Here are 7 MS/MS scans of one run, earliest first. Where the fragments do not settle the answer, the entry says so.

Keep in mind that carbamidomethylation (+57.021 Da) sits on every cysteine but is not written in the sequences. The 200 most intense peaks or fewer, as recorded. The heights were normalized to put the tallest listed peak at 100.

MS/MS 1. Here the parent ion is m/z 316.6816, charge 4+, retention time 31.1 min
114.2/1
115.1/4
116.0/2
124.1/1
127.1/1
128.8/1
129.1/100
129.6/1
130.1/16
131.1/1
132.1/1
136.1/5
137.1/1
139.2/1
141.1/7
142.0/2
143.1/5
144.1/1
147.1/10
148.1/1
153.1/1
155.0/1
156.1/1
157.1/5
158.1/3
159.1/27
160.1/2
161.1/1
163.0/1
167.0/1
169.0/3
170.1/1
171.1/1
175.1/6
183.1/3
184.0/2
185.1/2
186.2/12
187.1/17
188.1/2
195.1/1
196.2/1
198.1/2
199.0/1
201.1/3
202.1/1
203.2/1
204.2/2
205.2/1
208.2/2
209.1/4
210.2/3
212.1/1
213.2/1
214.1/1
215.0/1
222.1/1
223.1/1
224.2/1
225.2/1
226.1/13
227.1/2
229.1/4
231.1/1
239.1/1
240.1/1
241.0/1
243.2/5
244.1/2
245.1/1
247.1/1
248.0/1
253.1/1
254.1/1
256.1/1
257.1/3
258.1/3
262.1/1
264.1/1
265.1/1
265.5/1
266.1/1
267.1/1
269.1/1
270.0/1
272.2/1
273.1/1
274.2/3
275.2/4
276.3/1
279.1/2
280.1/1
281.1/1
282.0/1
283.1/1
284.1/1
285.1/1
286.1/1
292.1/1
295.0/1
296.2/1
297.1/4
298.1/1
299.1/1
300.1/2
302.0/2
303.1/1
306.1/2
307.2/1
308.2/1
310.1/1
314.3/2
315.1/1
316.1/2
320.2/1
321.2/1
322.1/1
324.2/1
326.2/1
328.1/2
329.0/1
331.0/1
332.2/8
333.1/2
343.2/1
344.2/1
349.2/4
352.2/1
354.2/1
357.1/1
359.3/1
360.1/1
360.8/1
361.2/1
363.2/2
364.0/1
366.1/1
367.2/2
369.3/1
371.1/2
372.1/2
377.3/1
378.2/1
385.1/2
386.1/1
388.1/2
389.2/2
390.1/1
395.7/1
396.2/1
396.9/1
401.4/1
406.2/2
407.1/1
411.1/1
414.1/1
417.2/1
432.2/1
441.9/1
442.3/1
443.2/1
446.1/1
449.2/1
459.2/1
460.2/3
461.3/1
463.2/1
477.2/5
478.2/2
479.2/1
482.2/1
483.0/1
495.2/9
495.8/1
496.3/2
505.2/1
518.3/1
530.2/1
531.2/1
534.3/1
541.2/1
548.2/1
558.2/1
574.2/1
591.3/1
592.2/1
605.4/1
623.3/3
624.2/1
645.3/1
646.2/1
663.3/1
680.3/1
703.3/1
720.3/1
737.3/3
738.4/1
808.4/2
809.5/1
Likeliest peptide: QRLPAPDEKIP (probable, 90%)
Matched intensity: 5%; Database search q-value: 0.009; Protein's organism: Oryctolagus cuniculus; Residues whose order the peaks leave open: Q1-P4, A5-P6, D7-K9, I10-P11
Interpreted peaks:
m/z 229.1: y2
m/z 257.1: a2
m/z 332.2: b6 2+
m/z 495.2: b4

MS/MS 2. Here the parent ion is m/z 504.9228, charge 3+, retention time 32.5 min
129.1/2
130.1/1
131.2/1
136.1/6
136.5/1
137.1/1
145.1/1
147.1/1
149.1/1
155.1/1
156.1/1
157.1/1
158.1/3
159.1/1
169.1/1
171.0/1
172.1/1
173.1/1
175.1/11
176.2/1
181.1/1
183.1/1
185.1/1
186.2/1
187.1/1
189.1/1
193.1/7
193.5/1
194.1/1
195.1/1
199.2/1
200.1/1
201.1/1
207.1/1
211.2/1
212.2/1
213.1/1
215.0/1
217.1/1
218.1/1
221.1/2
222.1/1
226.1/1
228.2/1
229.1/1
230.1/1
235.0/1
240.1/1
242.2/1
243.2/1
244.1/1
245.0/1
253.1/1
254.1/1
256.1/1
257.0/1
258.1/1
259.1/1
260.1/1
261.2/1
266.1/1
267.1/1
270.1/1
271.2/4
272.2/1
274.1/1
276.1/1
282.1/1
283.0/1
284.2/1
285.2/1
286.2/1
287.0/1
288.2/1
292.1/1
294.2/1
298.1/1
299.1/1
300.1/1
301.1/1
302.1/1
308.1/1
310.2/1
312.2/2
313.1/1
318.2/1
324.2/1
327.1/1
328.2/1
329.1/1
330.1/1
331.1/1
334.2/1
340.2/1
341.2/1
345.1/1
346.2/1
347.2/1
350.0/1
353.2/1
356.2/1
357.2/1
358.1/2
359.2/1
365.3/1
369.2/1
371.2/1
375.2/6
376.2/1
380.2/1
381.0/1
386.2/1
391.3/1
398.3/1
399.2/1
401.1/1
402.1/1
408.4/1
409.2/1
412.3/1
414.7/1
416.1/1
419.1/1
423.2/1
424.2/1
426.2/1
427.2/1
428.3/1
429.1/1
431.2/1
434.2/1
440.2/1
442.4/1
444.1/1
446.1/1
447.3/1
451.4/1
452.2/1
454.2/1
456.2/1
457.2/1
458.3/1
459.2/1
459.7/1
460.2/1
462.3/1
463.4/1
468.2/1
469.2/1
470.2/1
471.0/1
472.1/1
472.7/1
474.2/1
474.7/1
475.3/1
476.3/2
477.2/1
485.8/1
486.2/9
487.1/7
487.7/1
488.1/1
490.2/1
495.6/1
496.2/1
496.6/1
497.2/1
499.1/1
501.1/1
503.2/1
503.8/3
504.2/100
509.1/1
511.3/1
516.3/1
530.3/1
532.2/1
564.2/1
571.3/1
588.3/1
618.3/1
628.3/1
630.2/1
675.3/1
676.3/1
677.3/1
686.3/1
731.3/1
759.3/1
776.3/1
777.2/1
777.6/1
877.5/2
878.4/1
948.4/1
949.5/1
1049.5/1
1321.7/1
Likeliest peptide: GYAGDTATTSEIKAK (secure, 99%)
Matched intensity: 17%; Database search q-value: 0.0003; Protein's organism: Escherichia coli; Residues whose order the peaks leave open: A3-G4, D5-A7, T8-I12, K13-A14
Interpreted peaks:
m/z 129.1: y1-H2O
m/z 136.1: Y immonium
m/z 147.1: y1
m/z 175.1: b4 2+
m/z 193.1: a2
m/z 201.1: y2-NH3
m/z 221.1: b2
m/z 346.2: y3
m/z 486.2: y14 3+
m/z 877.5: y8
m/z 878.4: y8 isotope

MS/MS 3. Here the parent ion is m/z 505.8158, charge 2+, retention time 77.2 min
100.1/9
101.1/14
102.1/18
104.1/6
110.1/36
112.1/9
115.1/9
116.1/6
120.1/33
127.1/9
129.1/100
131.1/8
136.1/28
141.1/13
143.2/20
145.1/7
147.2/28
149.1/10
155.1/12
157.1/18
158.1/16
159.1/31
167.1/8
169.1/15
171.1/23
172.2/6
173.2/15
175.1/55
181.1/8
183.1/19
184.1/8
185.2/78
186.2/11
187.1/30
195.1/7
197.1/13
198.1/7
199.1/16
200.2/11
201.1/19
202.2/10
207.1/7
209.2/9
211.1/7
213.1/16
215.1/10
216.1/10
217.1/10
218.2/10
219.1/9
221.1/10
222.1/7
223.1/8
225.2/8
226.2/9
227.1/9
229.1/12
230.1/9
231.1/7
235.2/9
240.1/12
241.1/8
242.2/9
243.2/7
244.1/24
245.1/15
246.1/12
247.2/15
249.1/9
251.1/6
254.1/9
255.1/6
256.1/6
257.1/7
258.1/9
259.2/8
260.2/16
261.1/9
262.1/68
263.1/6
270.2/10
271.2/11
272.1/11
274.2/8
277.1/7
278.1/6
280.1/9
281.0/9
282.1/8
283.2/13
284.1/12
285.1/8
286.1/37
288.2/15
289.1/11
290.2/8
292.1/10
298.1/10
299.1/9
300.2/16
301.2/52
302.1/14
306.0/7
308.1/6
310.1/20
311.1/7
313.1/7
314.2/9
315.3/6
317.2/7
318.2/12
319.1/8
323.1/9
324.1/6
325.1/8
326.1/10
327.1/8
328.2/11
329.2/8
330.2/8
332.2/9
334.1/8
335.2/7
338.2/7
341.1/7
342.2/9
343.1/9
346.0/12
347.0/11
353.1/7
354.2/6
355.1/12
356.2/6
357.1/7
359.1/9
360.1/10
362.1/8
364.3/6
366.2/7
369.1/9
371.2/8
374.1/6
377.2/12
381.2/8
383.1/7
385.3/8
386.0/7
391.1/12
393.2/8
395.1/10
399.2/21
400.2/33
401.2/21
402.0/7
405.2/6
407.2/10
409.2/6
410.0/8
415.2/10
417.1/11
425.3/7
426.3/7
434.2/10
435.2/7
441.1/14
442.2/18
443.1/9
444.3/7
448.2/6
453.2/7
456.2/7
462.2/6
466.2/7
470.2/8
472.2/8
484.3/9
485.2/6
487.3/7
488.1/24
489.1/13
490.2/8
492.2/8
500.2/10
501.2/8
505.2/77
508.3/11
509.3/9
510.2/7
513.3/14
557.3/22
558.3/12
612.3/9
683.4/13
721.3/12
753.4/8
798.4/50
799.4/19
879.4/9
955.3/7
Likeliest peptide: VIDAVIVGPK (secure, 99%)
Matched intensity: 21%; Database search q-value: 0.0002; Protein's organism: Escherichia coli; Residues whose order the peaks leave open: V1-I2
Interpreted peaks:
m/z 129.1: y1-H2O
m/z 147.2: y1
m/z 185.2: a2
m/z 195.1: b2-H2O
m/z 213.1: b2
m/z 226.2: y2-H2O
m/z 244.1: y2
m/z 283.2: y3-H2O
m/z 300.2: a3
m/z 301.2: y3
m/z 310.1: b3-H2O
m/z 328.2: b3
m/z 381.2: b4-H2O
m/z 399.2: b4
m/z 400.2: y4
m/z 513.3: y5
m/z 612.3: y6
m/z 683.4: y7
m/z 798.4: y8
m/z 799.4: y8 isotope

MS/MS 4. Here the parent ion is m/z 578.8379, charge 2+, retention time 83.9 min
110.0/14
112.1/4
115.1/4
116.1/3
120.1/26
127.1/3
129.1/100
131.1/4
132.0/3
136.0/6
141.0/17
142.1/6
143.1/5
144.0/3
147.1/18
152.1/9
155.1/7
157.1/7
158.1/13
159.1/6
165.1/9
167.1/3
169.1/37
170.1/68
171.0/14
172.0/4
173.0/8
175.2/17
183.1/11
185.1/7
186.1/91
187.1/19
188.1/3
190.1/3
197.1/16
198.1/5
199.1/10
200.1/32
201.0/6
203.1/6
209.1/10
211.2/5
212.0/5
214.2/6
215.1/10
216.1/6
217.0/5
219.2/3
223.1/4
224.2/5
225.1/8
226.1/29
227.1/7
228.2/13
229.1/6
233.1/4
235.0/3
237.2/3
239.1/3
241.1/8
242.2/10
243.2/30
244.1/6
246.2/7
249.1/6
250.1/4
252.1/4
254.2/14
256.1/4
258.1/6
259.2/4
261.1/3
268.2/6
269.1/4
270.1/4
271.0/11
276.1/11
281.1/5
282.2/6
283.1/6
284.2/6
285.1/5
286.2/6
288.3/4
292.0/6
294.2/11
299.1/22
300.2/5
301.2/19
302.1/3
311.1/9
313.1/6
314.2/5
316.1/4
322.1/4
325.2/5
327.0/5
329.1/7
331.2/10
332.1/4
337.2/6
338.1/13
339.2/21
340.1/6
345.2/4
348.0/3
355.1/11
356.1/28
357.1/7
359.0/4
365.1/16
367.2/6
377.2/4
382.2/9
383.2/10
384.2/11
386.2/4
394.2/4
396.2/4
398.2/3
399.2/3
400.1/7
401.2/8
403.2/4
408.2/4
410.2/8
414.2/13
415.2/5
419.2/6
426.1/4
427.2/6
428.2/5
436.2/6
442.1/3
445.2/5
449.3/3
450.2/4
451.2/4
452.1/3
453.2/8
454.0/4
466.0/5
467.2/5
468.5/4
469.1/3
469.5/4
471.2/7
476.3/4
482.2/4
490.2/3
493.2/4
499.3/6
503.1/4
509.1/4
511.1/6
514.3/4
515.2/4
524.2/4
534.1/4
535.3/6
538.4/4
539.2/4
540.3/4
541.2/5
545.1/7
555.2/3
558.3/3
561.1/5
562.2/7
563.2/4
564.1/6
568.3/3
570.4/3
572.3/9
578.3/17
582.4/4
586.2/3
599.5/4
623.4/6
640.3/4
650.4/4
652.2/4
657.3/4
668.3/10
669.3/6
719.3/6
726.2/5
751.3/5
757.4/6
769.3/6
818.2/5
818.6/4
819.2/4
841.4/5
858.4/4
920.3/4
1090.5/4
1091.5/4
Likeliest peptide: ANLTAQINKLA (probable, 90%)
Matched intensity: 14%; Residues whose order the peaks leave open: A1-N2, Q6-I7, L10-A11
Interpreted peaks:
m/z 158.1: a2
m/z 169.1: b2-NH3
m/z 186.1: b2
m/z 203.1: y2
m/z 281.1: b3-H2O
m/z 282.2: b3-NH3
m/z 299.1: b3
m/z 331.2: y3
m/z 382.2: b4-H2O
m/z 383.2: b4-NH3
m/z 400.1: b4
m/z 445.2: y4
m/z 471.2: b5
m/z 757.4: y7

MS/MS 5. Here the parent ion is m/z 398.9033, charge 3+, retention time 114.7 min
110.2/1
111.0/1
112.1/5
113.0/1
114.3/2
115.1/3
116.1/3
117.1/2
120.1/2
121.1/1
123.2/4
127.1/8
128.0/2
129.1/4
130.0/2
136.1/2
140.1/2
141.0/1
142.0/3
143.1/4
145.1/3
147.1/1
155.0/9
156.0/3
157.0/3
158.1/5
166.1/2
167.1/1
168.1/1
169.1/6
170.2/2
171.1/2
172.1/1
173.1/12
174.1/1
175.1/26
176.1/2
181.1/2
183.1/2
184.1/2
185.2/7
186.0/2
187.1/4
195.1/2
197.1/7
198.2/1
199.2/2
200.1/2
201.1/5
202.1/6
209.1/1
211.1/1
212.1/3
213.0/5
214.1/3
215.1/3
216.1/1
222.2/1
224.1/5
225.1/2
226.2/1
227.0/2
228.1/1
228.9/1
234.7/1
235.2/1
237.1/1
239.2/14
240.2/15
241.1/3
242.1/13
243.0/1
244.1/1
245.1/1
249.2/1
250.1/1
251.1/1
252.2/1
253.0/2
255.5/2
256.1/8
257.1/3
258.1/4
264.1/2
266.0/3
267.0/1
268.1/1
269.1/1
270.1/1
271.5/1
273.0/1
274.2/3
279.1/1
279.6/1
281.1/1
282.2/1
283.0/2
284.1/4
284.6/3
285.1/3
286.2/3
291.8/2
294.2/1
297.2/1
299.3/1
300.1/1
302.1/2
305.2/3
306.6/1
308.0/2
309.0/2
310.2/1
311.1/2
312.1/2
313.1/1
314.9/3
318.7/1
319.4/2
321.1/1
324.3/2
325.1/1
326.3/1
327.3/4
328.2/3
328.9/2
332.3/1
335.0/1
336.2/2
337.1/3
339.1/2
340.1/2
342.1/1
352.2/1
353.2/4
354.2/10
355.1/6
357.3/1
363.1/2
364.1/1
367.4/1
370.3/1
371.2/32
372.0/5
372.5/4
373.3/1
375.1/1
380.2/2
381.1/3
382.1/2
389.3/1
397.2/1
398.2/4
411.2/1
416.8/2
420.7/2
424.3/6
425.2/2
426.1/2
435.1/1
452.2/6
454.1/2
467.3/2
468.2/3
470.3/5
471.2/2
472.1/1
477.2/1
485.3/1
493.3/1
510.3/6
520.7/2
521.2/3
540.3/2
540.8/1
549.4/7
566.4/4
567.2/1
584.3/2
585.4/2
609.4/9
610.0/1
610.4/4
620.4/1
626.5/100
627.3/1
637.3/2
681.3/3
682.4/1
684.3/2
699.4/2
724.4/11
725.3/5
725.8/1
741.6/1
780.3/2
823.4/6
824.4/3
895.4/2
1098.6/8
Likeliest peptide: DPAPVSLARLR (probable, 90%)
Matched intensity: 8%; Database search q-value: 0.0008; Residues whose order the peaks leave open: D1-P2, A3-P4, S6-L10
Interpreted peaks:
m/z 175.1: y1
m/z 213.0: b2
m/z 239.2: y6 3+
m/z 256.1: a3
m/z 381.1: b4

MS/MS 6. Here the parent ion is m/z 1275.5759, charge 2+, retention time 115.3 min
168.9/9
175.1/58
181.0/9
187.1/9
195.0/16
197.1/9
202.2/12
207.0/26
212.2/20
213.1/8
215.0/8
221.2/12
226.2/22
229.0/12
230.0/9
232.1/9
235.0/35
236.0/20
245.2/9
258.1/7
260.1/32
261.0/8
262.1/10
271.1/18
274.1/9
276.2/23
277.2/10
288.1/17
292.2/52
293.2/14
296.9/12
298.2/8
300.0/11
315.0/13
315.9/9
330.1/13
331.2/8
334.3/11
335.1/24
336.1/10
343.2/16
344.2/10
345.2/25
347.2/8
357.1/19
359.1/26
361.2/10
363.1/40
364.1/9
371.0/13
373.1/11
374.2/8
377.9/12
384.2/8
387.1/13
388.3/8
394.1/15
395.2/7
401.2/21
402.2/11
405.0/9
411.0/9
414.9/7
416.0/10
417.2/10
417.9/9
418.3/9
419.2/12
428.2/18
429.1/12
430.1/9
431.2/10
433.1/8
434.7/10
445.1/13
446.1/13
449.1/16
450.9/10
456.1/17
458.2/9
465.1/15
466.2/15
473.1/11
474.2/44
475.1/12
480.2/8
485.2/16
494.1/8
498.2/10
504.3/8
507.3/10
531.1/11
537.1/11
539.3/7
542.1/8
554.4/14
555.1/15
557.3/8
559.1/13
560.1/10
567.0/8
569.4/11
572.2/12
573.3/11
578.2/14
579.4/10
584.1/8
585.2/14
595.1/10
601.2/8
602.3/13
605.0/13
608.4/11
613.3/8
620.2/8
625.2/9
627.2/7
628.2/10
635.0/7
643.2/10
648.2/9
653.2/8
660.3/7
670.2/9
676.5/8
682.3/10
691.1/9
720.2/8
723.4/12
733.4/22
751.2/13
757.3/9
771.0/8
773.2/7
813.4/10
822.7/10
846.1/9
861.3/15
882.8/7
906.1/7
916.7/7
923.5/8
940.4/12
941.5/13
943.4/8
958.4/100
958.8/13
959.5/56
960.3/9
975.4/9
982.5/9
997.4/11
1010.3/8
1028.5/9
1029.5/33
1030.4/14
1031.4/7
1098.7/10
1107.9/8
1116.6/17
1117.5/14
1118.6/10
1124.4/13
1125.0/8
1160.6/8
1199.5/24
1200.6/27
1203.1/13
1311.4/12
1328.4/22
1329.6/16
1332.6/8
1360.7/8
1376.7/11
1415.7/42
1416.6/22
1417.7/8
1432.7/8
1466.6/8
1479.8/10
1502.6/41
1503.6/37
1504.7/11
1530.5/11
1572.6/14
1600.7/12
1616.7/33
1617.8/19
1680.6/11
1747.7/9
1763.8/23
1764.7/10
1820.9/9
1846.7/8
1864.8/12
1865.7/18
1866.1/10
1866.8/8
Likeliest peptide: SFGAMQTFNSSEM(+15.99)SAPQMQSVLR (probable, 95%)
Matched intensity: 23%; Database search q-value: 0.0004; Protein's organism: Escherichia coli; Residues whose order the peaks leave open: S1-F2, Q6-T7, F8-S10, S11-M13
Interpreted peaks:
m/z 175.1: y1
m/z 207.0: a2
m/z 235.0: b2
m/z 271.1: y2-NH3
m/z 274.1: b3-H2O
m/z 288.1: y2
m/z 292.2: b3
m/z 335.1: a4
m/z 345.2: b4-H2O
m/z 363.1: b4
m/z 364.1: b4 isotope
m/z 387.1: y3
m/z 474.2: y4
m/z 475.1: y4 isotope
m/z 494.1: b5
m/z 602.3: y5
m/z 723.4: b7
m/z 733.4: y6
m/z 861.3: y7
m/z 958.4: y8
m/z 1029.5: y9
m/z 1030.4: y9 isotope
m/z 1116.6: y10
m/z 1117.5: y10 isotope
m/z 1479.8: y13

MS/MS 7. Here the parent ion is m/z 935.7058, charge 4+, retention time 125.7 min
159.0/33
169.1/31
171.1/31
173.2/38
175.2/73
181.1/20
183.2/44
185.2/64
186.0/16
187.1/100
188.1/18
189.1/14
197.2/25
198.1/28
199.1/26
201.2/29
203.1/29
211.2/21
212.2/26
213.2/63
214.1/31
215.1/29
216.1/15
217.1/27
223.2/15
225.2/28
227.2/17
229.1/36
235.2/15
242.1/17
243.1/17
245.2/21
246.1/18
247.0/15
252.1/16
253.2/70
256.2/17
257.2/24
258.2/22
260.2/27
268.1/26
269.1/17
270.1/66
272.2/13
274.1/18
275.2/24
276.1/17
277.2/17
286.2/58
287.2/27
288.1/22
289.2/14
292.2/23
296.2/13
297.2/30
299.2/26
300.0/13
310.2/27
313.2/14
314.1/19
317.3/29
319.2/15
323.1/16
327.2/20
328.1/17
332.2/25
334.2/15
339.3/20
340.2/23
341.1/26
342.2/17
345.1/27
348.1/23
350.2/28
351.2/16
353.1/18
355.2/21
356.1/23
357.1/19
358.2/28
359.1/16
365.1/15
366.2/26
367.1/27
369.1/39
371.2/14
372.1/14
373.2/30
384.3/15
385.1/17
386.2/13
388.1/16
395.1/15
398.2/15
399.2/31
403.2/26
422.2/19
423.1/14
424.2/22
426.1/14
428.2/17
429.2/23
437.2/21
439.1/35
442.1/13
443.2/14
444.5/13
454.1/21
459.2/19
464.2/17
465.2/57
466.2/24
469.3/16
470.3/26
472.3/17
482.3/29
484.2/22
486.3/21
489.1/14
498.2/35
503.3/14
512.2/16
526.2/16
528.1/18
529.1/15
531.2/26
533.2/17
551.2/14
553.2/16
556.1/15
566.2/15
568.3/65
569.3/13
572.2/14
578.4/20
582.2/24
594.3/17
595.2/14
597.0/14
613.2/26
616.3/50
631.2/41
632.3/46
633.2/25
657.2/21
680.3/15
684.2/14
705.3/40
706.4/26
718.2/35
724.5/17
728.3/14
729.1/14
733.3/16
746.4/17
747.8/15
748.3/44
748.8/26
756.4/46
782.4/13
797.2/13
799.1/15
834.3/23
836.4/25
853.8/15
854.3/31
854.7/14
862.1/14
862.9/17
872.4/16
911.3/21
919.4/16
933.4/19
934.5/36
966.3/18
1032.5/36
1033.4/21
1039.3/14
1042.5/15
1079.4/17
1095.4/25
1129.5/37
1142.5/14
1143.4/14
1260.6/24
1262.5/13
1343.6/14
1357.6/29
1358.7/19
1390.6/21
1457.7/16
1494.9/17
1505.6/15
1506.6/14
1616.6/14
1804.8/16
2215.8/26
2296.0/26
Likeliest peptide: VIHDISEM(+15.99)NRIEPGDVLVTDMTDPDWEPIMKK (uncertain, 45%) / VIHDISEMNRIEPGDVLVTDM(+15.99)TDPDWEPIMKK (outside chance, 25%) / VIHDISEMNRIEPGDVLVTDMTDPDWEPIM(+15.99)KK (outside chance, 15%)
The fragments leave the site open.
Protein's organism: Escherichia coli
Interpreted peaks (best match):
m/z 159.0: W immonium
m/z 185.2: a2
m/z 213.2: b2
m/z 257.2: y2-H2O
m/z 275.2: y2
m/z 332.2: b3-H2O
m/z 350.2: b3
m/z 373.2: y6 2+
m/z 465.2: b4
m/z 466.2: b4 isotope
m/z 578.4: b5
m/z 616.3: y5
m/z 862.1: b15 2+
m/z 1143.4: y9

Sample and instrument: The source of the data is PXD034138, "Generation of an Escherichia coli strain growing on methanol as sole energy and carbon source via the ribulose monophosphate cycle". Species sampled: Escherichia coli. Digested with trypsin. Acquisition instrument: Orbitrap Fusion Lumos. Low-resolution MS/MS; allow 0.5 m/z on fragment masses.